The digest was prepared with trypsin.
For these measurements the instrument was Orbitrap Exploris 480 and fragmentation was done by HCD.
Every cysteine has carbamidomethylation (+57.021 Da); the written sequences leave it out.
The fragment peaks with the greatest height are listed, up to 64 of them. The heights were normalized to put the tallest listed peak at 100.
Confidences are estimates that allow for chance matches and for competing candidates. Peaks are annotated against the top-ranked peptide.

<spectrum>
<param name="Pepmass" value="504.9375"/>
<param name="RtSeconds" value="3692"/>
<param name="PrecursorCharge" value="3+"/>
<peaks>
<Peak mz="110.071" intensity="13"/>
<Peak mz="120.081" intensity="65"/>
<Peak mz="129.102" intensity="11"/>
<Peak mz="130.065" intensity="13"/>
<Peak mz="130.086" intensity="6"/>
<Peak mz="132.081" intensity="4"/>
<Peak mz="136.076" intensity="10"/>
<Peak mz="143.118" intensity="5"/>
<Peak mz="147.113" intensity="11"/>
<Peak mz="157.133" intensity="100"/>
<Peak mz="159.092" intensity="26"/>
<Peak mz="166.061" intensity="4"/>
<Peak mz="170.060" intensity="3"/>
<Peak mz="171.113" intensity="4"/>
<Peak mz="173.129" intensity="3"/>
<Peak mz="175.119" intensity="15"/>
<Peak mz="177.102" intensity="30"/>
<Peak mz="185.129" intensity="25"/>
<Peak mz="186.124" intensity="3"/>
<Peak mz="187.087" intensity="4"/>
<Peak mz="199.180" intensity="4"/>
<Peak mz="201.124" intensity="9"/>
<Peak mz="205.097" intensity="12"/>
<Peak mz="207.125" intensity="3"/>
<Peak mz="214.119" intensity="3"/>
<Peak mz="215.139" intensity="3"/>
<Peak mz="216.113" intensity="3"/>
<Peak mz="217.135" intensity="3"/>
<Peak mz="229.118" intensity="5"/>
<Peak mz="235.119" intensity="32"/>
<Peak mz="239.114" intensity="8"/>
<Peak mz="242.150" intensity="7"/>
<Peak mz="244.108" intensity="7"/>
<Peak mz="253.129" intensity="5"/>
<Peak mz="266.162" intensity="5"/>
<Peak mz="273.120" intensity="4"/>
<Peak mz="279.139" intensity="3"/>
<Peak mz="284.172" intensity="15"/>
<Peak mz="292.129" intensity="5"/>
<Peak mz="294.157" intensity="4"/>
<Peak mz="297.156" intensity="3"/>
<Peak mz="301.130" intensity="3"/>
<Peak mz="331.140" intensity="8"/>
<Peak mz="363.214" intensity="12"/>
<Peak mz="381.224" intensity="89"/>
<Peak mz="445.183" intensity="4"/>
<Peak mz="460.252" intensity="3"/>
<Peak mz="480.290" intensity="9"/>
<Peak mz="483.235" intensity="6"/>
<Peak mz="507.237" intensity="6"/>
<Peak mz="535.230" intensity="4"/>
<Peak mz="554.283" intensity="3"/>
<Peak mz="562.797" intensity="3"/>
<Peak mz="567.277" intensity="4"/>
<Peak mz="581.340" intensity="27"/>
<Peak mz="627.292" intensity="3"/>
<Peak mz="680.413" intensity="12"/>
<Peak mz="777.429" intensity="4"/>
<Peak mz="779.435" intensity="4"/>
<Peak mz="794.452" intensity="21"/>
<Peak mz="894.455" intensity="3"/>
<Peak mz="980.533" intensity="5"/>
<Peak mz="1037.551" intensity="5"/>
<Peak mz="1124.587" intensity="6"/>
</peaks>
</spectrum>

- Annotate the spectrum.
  [(147.11, "y1"), (284.17, "y2"), (381.22, "y3"), (480.29, "y4"), (581.34, "y5"), (680.41, "y6"), (794.45, "y7"), (980.53, "y8"), (1037.55, "y9"), (1124.59, "y10"), (562.80, "y10++"), (185.13, "b2"), (242.15, "b3"), (129.10, "y1-H2O"), (130.09, "y1-NH3"), (266.16, "y2-H2O"), (363.21, "y3-H2O"), (777.43, "y7-NH3"), (554.28, "y10-NH3++"), (157.13, "a2"), (143.12, "internal LG-CO"), (171.11, "internal LG"), (173.13, "internal VT-CO"), (177.10, "internal GF-CO"), (186.12, "internal NV-CO"), (201.12, "internal VT"), (205.10, "internal GF"), (207.13, "internal PH-CO"), (214.12, "internal NV"), (216.11, "internal GW-CO"), (235.12, "internal PH"), (244.11, "internal GW"), (292.13, "internal GFS"), (301.13, "internal WN"), (331.14, "internal SGW"), (445.18, "internal SGWN"), (110.07, "imm H"), (120.08, "imm F"), (159.09, "imm W")]

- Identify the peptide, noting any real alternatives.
  ALGFSGWNVTVPHK, 99%

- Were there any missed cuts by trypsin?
  None.

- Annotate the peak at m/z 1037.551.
  Ion y9 is the peak at m/z 1037.551: the last 9 residues (GWNVTVPHK), charge 1+.